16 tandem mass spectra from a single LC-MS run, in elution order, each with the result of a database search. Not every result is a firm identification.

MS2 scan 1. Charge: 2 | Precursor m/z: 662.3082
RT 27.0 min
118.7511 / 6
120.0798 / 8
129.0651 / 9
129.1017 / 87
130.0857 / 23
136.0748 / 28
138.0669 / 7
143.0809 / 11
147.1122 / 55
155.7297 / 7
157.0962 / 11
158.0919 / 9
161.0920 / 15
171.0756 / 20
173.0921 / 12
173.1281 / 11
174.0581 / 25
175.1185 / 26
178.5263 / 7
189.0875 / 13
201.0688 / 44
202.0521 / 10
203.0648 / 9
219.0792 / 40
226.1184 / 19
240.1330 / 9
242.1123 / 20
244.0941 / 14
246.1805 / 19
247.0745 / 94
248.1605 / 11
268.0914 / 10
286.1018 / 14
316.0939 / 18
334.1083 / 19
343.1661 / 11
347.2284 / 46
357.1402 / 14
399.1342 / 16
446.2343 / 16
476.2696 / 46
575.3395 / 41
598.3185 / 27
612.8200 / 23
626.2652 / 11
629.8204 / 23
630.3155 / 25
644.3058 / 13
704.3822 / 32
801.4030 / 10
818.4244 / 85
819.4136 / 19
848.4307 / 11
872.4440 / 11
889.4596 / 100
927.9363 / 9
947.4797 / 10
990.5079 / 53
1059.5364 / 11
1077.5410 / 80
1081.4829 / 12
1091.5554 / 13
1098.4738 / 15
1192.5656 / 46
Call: MDSTANEVE(me)SVK
Certainty: uncertain, 40%
Fragment matches: y1-H2O at 129.1017 | y1-NH3 at 130.0857 | y1 at 147.1122 | int(ST-CO) at 161.0920 | int(ST-H2O) at 171.0756 | int(TA) at 173.0921 | int(ST) at 189.0875 | int(DS) at 203.0648 | a2 at 219.0792 | int(NE) at 244.0941 | y2 at 246.1805 | b2 at 247.0745 | b3-H2O at 316.0939 | b3 at 334.1083 | y4 at 476.2696 | y5 at 575.3395 | y6 at 704.3822 | y7-NH3 at 801.4030 | y7 at 818.4244 | y8 at 889.4596 | y9 at 990.5079 | y10-H2O at 1059.5364 | y10 at 1077.5410 | y11 at 1192.5656

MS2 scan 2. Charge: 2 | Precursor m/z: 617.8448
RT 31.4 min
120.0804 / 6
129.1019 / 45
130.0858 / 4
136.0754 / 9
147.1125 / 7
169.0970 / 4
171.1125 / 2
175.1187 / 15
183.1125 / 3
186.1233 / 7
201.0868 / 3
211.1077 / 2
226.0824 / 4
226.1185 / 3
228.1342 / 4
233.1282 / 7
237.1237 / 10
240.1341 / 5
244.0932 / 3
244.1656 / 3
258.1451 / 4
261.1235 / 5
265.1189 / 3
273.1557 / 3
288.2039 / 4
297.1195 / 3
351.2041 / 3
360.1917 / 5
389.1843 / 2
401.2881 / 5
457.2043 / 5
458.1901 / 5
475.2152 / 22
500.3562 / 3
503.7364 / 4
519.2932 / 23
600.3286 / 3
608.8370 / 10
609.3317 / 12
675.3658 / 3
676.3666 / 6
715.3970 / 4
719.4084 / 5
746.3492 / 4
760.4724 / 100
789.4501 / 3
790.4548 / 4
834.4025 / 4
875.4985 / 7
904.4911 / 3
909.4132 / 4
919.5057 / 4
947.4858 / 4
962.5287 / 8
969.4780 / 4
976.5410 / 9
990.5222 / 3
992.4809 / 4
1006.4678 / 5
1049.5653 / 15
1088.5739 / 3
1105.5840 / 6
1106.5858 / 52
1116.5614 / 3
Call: KGSSDPYVILR
Certainty: secure, 99%
Fragment matches: imm. Y at 136.0754 | b2-NH3 at 169.0970 | y1 at 175.1187 | b2 at 186.1233 | int(PY-CO) at 233.1282 | int(PY) at 261.1235 | b3 at 273.1557 | y2 at 288.2039 | b4 at 360.1917 | y3 at 401.2881 | b5-H2O at 457.2043 | b5-NH3 at 458.1901 | b5 at 475.2152 | y4 at 500.3562 | p-H2O(2+) at 608.8370 | p-NH3(2+) at 609.3317 | y6 at 760.4724 | b8 at 834.4025 | y7 at 875.4985 | b9 at 947.4858 | y8 at 962.5287 | y9 at 1049.5653 | y10-H2O at 1088.5739 | y10 at 1106.5858

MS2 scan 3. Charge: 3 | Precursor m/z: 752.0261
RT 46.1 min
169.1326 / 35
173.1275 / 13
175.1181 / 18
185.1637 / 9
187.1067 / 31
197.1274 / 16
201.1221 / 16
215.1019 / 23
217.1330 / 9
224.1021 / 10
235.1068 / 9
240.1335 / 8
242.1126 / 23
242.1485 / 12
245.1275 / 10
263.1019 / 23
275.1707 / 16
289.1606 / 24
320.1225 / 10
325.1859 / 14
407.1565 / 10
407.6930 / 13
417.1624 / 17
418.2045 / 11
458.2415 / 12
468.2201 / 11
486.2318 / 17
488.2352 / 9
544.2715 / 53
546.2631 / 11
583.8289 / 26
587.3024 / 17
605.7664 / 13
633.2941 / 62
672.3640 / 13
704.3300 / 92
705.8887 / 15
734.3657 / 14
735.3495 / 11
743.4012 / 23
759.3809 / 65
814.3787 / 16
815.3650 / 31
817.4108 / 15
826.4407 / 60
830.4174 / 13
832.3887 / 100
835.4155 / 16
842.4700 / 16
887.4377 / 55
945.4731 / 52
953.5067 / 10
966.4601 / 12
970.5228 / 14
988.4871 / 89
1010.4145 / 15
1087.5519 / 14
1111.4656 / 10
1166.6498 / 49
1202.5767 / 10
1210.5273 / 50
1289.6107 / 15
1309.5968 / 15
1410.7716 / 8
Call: VVEKEFN(deam)MDDVIQASQENR selected as M+2
Certainty: favoured, 75%
Close rivals: VVEKEFNMDDVIQASQENR selected as M+3 (outside chance, 15%)
Fragment matches under the best match: y1 at 175.1181 | y2 at 289.1606 | y7-H2O(2+) at 407.6930 | y3 at 418.2045 | y4 at 546.2631 | y5 at 633.2941 | y6 at 704.3300 | y7-H2O at 814.3787 | y7-NH3 at 815.3650 | y7 at 832.3887 | y8 at 945.4731

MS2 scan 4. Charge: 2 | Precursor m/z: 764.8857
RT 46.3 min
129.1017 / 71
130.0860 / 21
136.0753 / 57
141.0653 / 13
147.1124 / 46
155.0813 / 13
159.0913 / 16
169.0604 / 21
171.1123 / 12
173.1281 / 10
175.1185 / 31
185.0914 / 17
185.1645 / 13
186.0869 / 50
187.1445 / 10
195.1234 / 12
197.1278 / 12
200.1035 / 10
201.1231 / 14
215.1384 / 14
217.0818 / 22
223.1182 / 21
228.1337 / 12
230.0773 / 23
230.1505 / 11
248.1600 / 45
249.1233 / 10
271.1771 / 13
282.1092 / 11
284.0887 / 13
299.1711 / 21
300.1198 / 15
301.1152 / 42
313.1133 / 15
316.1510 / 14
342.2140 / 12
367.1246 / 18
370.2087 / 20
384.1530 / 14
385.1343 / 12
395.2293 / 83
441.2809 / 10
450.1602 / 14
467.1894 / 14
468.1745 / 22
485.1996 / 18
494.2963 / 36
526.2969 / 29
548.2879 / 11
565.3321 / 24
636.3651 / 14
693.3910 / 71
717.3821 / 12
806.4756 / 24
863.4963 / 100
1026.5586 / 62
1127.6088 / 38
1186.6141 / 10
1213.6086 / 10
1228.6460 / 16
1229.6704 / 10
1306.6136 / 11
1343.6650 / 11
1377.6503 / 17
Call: ANN(deam)TTYGLAAGVFTK
Certainty: probable, 95%
Fragment matches: y1-H2O at 129.1017 | y1-NH3 at 130.0860 | imm. Y at 136.0753 | y1 at 147.1124 | b2-NH3 at 169.0604 | int(GL) at 171.1123 | b2 at 186.0869 | int(AAG) at 200.1035 | int(N(deam)T) at 217.0818 | int(AGV) at 228.1337 | int(NN(deam)) at 230.0773 | y2-H2O at 230.1505 | y2 at 248.1600 | int(FT) at 249.1233 | b3-NH3 at 284.0887 | int(AAGV) at 299.1711 | b3 at 301.1152 | b4-H2O at 384.1530 | b4-NH3 at 385.1343 | y3 at 395.2293 | b5-H2O at 485.1996 | y4 at 494.2963 | y7 at 693.3910 | y8 at 806.4756 | y9 at 863.4963 | y10 at 1026.5586 | y11 at 1127.6088 | y12 at 1228.6460

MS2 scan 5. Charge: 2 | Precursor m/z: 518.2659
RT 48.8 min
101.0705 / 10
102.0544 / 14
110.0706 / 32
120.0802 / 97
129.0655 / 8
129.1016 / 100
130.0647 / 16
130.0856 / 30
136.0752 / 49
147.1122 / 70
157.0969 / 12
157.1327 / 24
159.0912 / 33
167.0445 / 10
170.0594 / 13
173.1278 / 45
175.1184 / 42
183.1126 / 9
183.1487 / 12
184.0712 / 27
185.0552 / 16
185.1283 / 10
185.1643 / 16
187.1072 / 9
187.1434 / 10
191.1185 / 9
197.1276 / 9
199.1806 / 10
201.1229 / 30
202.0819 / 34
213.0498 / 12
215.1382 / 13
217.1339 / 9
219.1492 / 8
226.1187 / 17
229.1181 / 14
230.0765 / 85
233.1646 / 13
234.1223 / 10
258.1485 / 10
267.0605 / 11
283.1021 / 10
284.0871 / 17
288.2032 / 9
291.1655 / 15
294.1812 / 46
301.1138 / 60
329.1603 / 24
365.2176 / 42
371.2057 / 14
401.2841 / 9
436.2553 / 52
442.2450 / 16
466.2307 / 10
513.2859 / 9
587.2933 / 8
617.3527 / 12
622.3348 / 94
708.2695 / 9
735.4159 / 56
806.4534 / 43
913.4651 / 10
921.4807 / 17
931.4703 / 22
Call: NDALWAAFK
Certainty: secure, 99%
Fragment matches: imm. F at 120.0802 | y1-H2O at 129.1016 | y1-NH3 at 130.0856 | y1 at 147.1122 | int(AL-CO) at 157.1327 | imm. W at 159.0912 | int(AL) at 185.1283 | a2 at 202.0819 | b2-NH3 at 213.0498 | b2 at 230.0765 | b3-H2O at 283.1021 | b3-NH3 at 284.0871 | y2 at 294.1812 | b3 at 301.1138 | int(WAA) at 329.1603 | y3 at 365.2176 | int(ALW) at 371.2057 | y4 at 436.2553 | int(ALWA) at 442.2450 | y5 at 622.3348 | y6 at 735.4159 | y7 at 806.4534 | y8 at 921.4807

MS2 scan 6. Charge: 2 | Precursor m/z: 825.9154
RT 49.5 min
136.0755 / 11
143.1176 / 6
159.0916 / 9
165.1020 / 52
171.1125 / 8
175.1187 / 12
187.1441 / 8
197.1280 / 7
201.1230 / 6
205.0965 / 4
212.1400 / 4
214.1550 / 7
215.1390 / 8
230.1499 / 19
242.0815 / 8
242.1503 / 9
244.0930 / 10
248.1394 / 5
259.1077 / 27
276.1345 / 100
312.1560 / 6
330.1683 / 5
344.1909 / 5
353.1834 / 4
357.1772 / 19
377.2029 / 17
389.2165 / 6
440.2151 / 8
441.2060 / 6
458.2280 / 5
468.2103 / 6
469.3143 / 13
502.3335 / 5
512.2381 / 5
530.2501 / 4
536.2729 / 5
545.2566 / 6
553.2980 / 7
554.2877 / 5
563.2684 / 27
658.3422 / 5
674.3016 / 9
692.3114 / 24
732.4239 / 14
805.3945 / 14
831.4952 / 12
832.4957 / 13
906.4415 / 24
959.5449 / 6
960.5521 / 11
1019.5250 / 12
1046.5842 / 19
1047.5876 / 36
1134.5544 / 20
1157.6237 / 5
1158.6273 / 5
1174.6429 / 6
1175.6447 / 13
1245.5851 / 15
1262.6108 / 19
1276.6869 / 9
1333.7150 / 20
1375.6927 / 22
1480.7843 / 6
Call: FQIQDITIEGETKE
Certainty: secure, 99%
Fragment matches: int(IT-CO) at 187.1441 | int(IT-H2O) at 197.1280 | int(TK-H2O) at 212.1400 | int(QI-CO) at 214.1550 | int(IT) at 215.1390 | int(TK) at 230.1499 | int(QI) at 242.1503 | int(QD) at 244.0930 | a2 at 248.1394 | b2-NH3 at 259.1077 | b2 at 276.1345 | int(DIT-H2O) at 312.1560 | int(DIT) at 330.1683 | int(IQD) at 357.1772 | y3 at 377.2029 | b3 at 389.2165 | int(QDIT) at 458.2280 | y5-H2O at 545.2566 | y5 at 563.2684 | y6-H2O at 674.3016 | y6 at 692.3114 | y7 at 805.3945 | y8 at 906.4415 | y9 at 1019.5250 | y10 at 1134.5544 | y11-NH3 at 1245.5851 | y11 at 1262.6108

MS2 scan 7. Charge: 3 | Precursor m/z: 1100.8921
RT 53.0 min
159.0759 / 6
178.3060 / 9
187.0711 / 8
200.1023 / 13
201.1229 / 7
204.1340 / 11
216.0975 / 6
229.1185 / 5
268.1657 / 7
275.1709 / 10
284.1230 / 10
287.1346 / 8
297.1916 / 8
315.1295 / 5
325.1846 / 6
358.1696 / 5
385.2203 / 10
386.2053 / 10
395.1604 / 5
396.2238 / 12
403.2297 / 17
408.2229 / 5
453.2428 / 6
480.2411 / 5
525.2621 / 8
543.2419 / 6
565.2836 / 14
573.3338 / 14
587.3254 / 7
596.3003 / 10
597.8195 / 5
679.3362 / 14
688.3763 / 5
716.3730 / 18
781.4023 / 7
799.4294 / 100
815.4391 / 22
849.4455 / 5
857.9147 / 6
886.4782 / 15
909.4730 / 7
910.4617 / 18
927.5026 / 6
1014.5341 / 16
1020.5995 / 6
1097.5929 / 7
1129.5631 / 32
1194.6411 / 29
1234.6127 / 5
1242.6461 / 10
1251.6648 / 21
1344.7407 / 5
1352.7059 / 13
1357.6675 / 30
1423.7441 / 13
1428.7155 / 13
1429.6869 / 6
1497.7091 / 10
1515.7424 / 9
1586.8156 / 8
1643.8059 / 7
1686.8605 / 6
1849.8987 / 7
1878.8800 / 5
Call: not identified

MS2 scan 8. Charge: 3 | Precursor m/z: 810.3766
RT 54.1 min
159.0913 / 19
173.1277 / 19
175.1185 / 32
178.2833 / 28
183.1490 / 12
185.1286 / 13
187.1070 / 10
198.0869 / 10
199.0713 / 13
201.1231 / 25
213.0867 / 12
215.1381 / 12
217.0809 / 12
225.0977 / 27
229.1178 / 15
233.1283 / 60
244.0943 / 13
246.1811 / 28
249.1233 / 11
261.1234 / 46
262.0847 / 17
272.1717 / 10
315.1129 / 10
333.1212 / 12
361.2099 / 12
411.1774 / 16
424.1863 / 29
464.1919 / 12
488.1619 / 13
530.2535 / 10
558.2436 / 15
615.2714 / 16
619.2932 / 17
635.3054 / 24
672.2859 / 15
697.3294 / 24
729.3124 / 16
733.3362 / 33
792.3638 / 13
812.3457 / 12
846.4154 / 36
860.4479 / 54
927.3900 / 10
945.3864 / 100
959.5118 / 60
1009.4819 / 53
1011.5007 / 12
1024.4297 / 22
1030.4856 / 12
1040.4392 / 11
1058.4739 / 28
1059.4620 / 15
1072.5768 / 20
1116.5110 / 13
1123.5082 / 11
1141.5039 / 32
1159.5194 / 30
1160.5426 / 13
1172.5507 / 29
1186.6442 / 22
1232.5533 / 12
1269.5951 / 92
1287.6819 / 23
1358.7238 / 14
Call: HSWFGGGTDLTPYYLDQEDVK selected as M+1
Certainty: secure, 99%
Fragment matches: imm. W at 159.0913 | int(TD-H2O) at 199.0713 | int(DL-CO) at 201.1231 | int(LT) at 215.1381 | int(TD) at 217.0809 | b2 at 225.0977 | int(DL) at 229.1178 | int(PY-CO) at 233.1283 | int(DQ) at 244.0943 | y2 at 246.1811 | int(PY) at 261.1234 | y3 at 361.2099 | b3 at 411.1774 | int(PYY) at 424.1863 | b9-H2O(2+) at 464.1919 | int(DQED) at 488.1619 | a4 at 530.2535 | b4 at 558.2436 | b5 at 615.2714 | y10(2+) at 635.3054 | b6 at 672.2859 | b7 at 729.3124 | y6 at 733.3362 | b8-H2O at 812.3457 | y7 at 846.4154 | b9-H2O at 927.3900 | b9 at 945.3864 | y8 at 1009.4819 | b10-H2O at 1040.4392 | b10 at 1058.4739 | b20(2+) at 1141.5039 | b11 at 1159.5194 | y9 at 1172.5507 | y10 at 1269.5951

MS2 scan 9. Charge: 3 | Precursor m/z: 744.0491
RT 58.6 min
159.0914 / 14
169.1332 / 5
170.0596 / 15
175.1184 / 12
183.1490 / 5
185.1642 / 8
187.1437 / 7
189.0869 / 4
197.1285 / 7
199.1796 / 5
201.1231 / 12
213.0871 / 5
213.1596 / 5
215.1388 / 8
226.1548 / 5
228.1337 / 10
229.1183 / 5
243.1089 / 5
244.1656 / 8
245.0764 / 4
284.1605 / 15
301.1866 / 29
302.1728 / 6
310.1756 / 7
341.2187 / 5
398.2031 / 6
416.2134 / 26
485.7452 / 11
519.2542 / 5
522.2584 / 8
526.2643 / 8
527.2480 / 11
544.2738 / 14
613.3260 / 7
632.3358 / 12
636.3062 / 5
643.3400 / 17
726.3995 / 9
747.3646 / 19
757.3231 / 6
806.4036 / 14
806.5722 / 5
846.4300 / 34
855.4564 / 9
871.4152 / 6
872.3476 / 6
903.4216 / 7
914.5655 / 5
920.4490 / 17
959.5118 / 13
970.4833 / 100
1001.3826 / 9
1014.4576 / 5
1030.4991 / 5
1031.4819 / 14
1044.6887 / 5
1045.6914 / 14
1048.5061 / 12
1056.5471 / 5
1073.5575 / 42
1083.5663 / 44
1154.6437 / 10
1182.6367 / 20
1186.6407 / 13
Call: VLRDELEDLVQNYVQN(deam)GPK
Certainty: secure, 98%
Fragment matches: a2 at 185.1642 | int(DL-CO) at 201.1231 | b2 at 213.1596 | y2-H2O at 226.1548 | int(VQ) at 228.1337 | int(DL) at 229.1183 | int(QN) at 243.1089 | y2 at 244.1656 | int(DE) at 245.0764 | y3-NH3 at 284.1605 | y3 at 301.1866 | int(LVQ) at 341.2187 | y4-H2O at 398.2031 | y4 at 416.2134 | b8(2+) at 485.7452 | y5-NH3 at 527.2480 | y5 at 544.2738 | b5 at 613.3260 | y6 at 643.3400 | y7 at 806.4036 | b7 at 855.4564 | y8-NH3 at 903.4216 | y8 at 920.4490 | b8 at 970.4833 | y9-NH3 at 1031.4819 | y9 at 1048.5061 | b9 at 1083.5663 | a10 at 1154.6437 | b10 at 1182.6367

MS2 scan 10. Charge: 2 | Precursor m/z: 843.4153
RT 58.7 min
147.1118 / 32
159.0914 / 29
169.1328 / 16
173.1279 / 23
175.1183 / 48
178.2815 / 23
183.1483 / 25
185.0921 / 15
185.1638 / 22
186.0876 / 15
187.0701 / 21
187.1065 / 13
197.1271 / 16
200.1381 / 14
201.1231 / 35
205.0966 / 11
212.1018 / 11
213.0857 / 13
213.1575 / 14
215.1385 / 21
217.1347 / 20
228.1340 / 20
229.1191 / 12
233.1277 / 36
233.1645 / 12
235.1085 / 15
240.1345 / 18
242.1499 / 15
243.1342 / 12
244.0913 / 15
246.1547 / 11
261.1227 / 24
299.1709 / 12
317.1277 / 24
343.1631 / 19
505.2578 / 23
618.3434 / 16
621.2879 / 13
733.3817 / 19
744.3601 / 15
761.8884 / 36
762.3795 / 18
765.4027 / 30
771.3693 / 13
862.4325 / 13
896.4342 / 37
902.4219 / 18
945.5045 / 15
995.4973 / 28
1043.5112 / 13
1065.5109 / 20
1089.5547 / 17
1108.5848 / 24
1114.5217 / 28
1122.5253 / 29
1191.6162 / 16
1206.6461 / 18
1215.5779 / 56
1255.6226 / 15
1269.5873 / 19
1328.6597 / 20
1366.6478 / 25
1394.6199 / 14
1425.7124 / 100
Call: GAMGIM(ox)LVYDITQEK selected as M+1
Certainty: probable, 90%
Fragment matches: y1 at 147.1118 | b4 at 317.1277 | y4 at 505.2578 | y5 at 618.3434 | y6 at 733.3817 | y7 at 896.4342 | y8 at 995.4973 | y9 at 1108.5848 | y10-CH4SO at 1191.6162 | y10 at 1255.6226 | y12 at 1425.7124

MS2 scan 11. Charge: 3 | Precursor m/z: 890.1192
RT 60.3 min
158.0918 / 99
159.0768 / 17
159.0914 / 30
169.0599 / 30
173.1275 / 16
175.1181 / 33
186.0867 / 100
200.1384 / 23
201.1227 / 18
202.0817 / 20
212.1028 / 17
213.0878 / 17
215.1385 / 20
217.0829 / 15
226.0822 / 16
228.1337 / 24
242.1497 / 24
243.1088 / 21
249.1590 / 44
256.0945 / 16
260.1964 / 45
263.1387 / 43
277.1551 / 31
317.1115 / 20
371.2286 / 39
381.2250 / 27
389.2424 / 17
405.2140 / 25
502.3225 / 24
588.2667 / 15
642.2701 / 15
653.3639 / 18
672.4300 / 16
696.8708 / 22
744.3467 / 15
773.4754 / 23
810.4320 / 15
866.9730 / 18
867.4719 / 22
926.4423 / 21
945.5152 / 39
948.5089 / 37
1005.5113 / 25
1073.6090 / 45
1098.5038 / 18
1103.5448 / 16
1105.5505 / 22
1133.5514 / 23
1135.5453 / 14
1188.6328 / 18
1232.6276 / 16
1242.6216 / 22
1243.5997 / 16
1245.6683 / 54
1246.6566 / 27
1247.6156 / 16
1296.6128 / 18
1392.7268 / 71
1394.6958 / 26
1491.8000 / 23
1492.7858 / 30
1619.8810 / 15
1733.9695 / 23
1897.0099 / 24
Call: no reliable match

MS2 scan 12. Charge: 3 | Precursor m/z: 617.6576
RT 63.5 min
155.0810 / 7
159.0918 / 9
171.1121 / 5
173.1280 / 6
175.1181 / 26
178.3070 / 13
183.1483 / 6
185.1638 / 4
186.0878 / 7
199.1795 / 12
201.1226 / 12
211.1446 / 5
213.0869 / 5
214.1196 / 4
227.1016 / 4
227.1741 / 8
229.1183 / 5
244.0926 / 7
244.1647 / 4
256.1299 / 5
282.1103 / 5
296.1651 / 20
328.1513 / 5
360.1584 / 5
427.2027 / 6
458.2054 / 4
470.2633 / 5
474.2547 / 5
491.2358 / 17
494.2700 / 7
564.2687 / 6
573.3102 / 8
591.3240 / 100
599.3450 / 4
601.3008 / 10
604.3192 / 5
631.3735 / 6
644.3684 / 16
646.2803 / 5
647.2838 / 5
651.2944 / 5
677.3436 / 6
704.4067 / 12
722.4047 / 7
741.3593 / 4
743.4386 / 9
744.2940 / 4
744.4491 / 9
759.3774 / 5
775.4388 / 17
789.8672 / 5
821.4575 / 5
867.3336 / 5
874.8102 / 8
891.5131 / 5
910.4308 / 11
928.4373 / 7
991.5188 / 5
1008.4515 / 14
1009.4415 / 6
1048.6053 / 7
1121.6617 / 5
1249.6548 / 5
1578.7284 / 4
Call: LLQDM(ox)PDVFAIPTAFR selected as M+1
Certainty: uncertain, 50%
Close rivals: LLQDMP(ox)DVFAIPTAFR selected as M+1 (uncertain, 45%)
Fragment matches under the best match: y1 at 175.1181 | int(IP-CO) at 183.1483 | a2 at 199.1795 | int(IP) at 211.1446 | int(PD) at 213.0869 | b2 at 227.1741 | int(QD) at 244.0926 | y5(2+) at 296.1651 | b4 at 470.2633 | y4 at 494.2700 | y5-H2O at 573.3102 | y5 at 591.3240 | y6 at 704.4067 | y7 at 775.4388 | b8-H2O at 910.4308 | b8 at 928.4373

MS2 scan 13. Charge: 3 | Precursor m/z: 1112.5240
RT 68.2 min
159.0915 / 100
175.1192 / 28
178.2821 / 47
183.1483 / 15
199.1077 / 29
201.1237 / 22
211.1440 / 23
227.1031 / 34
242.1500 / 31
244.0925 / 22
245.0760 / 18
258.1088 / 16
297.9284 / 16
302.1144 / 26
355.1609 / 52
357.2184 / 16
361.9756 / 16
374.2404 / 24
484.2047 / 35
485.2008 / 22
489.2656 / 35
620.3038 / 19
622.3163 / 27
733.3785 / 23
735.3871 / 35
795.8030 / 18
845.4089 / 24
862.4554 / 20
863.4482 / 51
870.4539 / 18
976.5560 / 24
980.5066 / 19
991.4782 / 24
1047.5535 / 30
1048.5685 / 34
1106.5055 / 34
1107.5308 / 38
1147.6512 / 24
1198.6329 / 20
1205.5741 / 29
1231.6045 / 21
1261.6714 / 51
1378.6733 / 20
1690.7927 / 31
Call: IQLWGHQIAVDWAEPEQEVDEEIMDQVK
Certainty: probable, 90%
Fragment matches: imm. W at 159.0915 | int(EP-CO) at 199.1077 | int(EP) at 227.1031 | b2 at 242.1500 | int(DQ) at 244.0925 | int(DE) at 245.0760 | int(EQ) at 258.1088 | int(DW) at 302.1144 | int(PEQ) at 355.1609 | y3-NH3 at 357.2184 | y3 at 374.2404 | int(EPEQ) at 484.2047 | y4 at 489.2656 | y5 at 620.3038 | y6 at 733.3785 | b6 at 735.3871 | y7-NH3 at 845.4089 | b7 at 863.4482 | y8 at 991.4782 | b9 at 1047.5535 | y9 at 1106.5055 | y10 at 1205.5741 | b11 at 1261.6714

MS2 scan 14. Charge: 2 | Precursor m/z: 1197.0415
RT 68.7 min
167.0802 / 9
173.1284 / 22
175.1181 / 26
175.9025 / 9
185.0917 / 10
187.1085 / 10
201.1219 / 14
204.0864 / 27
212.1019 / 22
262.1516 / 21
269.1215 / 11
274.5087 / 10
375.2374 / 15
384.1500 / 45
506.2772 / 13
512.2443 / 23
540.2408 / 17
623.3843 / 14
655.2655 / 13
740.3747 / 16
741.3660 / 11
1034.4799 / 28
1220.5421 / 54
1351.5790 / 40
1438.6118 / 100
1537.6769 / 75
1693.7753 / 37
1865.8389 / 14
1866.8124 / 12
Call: TVDPNGDGVVSMGEYM(ox)AFMISR selected as M+1
Certainty: uncertain, 50%
Close rivals: TVDPNGDGVVSMGEYMAFM(ox)ISR selected as M+1 (uncertain, 45%)
Fragment matches under the best match: a2 at 173.1284 | y1 at 175.1181 | int(VS) at 187.1085 | b2 at 201.1219 | int(PN) at 212.1019 | y2 at 262.1516 | y3 at 375.2374 | int(DPNG) at 384.1500 | y4 at 506.2772 | int(PNGDGV) at 540.2408 | y8 at 1034.4799 | y10 at 1220.5421 | y11 at 1351.5790 | y12 at 1438.6118 | y13 at 1537.6769 | y15 at 1693.7753 | y17 at 1865.8389

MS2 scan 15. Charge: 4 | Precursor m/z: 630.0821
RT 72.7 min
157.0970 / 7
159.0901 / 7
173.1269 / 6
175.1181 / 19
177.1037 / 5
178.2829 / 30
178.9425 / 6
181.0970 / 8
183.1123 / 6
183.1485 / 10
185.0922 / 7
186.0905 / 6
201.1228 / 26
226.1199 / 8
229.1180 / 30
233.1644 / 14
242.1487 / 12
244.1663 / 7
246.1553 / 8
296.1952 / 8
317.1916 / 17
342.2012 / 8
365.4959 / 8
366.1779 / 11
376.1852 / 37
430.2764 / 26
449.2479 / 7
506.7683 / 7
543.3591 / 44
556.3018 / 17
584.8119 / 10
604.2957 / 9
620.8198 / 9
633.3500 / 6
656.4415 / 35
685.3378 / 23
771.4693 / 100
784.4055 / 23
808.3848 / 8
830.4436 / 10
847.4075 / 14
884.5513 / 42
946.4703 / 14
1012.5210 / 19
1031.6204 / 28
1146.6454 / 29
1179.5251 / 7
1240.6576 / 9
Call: LQVEHPITEMVAGVDLVEHMIR selected as M+1
Certainty: probable, 90%
Fragment matches: y1 at 175.1181 | y5(3+) at 229.1180 | b2 at 242.1487 | int(LVE) at 342.2012 | int(VEH) at 366.1779 | y7(2+) at 449.2479 | y8(2+) at 506.7683 | y4 at 556.3018 | y10(2+) at 584.8119 | y5 at 685.3378 | y6 at 784.4055 | y8 at 1012.5210

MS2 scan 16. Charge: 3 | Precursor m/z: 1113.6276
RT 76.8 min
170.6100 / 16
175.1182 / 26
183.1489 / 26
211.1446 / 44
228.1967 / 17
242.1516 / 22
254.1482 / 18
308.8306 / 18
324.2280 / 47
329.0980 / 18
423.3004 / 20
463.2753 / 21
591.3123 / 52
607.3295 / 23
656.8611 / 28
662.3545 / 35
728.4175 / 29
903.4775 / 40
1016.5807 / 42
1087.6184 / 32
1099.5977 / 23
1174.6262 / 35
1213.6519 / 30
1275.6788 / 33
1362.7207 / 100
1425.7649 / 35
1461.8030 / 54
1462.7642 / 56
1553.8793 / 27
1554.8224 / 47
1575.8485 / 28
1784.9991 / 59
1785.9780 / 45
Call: KGTITNILEENVLQPLLVSTSAIQLASETVR selected as M+1
Certainty: secure, 98%
Fragment matches: y1 at 175.1182 | int(PL-CO) at 183.1489 | int(PL) at 211.1446 | b5-H2O(2+) at 242.1516 | int(PLL) at 324.2280 | int(PLLV) at 423.3004 | y5 at 591.3123 | b11(2+) at 607.3295 | b12(2+) at 656.8611 | y6 at 662.3545 | b7 at 728.4175 | y8 at 903.4775 | y9 at 1016.5807 | y10 at 1087.6184 | b10 at 1099.5977 | y11 at 1174.6262 | b11 at 1213.6519 | y12 at 1275.6788 | y13 at 1362.7207 | y14 at 1461.8030 | b14 at 1553.8793 | y17 at 1784.9991

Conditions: For digestion, trypsin was used. Spectrometer: Orbitrap Fusion Lumos.